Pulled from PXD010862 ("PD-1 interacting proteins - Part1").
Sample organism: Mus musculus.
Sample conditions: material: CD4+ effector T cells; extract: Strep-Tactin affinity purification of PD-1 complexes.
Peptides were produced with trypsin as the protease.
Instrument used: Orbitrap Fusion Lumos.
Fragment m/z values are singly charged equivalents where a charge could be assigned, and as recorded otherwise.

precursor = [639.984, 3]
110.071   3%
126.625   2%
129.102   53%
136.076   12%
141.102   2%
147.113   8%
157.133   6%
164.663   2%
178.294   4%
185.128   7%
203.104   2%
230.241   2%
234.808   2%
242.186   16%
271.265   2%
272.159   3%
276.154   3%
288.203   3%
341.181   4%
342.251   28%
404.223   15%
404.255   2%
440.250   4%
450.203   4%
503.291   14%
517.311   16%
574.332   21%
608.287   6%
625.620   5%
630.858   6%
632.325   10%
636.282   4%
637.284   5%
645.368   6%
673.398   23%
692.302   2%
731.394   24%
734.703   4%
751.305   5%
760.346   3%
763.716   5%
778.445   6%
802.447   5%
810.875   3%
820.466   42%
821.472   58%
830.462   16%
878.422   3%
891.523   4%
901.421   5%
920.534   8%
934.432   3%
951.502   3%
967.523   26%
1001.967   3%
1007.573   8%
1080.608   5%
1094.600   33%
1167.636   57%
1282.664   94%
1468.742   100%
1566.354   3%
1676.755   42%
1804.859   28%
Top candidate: IKGC(triox)WDSIHVVEVQEK, 85%; alternatively another sequence or form, 15%
Mods: trioxidation on C4
Chemical formula: C83H132N22O28S
Intensity explained: 56%
Bonds covered: 12 of 15
Protein: F-actin-capping protein subunit beta (Capzb, P47757)
Residues: 144-159
Observed mass: 1916.930 Da
Residues the ladder does not order: G3-C4, E12-Q14
Fragment annotation: 110.071 -> immonium H; 129.102 -> y1-H2O; 141.102 -> b3-H2O++; 147.113 -> y1; 242.186 -> b2; 276.154 -> y2; 450.203 -> b4; 608.287 -> a5; 632.325 -> y5; 636.282 -> b5; 731.394 -> y6; 751.305 -> b6; 830.462 -> y7; 967.523 -> y8; 1080.608 -> y9; 1167.636 -> y10; 1282.664 -> y11; 1468.742 -> y12; 1676.755 -> y14; 1804.859 -> y15